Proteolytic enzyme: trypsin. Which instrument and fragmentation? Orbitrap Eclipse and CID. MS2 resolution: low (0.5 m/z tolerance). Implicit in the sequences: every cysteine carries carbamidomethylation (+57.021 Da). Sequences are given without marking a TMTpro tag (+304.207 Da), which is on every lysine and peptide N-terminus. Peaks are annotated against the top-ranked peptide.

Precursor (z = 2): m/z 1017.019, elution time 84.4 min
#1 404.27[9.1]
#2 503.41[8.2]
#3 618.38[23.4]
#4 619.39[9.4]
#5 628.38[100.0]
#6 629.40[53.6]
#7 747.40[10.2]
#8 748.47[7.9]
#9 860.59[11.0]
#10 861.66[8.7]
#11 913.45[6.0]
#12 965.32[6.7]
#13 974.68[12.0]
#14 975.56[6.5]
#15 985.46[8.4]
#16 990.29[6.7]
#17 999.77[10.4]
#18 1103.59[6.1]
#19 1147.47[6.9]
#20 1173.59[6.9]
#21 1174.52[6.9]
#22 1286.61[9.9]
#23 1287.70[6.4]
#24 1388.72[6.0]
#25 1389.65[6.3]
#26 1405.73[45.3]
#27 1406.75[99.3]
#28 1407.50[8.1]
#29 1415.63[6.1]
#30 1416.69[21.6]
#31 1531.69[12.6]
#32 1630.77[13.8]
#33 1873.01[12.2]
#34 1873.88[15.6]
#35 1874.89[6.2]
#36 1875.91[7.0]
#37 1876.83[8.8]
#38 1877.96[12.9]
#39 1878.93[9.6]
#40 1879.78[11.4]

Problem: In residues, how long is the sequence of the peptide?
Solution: It contains 15 residues.

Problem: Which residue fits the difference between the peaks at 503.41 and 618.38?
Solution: With a residue mass of 115.03, aspartate (D) matches the gap of 114.97.

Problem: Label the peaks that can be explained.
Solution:
y5: 628.38
y5 13C: 629.40
b10: 1405.73
b3: 618.38
b6: 974.68
b5: 860.59
b4: 747.40
y11: 1286.61
b3 13C: 619.39
b1: 404.27
b2: 503.41
y10: 1173.59
b6 13C: 975.56
y11 13C: 1287.70
b10-NH3 13C: 1389.65
y12: 1415.63
b10-NH3: 1388.72
y8-H2O: 913.45

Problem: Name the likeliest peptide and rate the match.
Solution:
  VVDEINQGMDPINER [firm]